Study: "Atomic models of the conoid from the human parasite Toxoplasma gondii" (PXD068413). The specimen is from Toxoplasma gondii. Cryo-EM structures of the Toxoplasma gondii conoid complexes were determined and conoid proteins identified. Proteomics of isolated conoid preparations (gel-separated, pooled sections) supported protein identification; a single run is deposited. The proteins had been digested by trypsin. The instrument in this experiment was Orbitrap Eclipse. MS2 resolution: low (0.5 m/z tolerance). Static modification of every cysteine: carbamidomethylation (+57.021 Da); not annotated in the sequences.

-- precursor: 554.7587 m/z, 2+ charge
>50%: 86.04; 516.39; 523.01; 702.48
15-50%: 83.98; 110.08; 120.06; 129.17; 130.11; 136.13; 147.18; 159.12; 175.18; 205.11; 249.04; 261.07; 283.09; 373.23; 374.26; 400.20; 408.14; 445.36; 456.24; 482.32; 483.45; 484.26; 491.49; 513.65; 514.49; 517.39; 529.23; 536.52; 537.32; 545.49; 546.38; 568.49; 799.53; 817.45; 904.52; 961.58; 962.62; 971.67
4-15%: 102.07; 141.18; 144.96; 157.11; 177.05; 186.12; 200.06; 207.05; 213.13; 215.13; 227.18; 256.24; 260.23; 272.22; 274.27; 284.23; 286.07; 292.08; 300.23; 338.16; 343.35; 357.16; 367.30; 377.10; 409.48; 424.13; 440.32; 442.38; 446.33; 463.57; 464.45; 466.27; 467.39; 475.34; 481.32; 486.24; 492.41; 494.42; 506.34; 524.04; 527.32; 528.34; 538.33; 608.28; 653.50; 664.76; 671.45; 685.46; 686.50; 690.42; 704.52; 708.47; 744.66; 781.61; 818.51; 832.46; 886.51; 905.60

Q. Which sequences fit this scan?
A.
#1 M[+15.9949]GSDWAANLK, 0.99

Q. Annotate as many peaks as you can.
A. 86.04 (immonium L/I), 120.06 (a1), 129.17 (y1-H2O), 147.18 (y1), 159.12 (immonium W), 177.05 (a2), 205.11 (b2), 260.23 (y2), 292.08 (b3), 374.26 (y3), 445.36 (y4), 446.33 (y4 13C), 516.39 (y5), 517.39 (y5 13C), 545.49 (p-H2O++), 685.46 (y6-NH3), 702.48 (y6), 817.45 (y7), 818.51 (y7 13C), 886.51 (y8-H2O), 904.52 (y8), 961.58 (y9)

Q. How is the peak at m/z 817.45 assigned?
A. m/z 817.45 = y7; the last 7 residues (DWAANLK), charge 1+.

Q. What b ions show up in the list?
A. b2 and b3.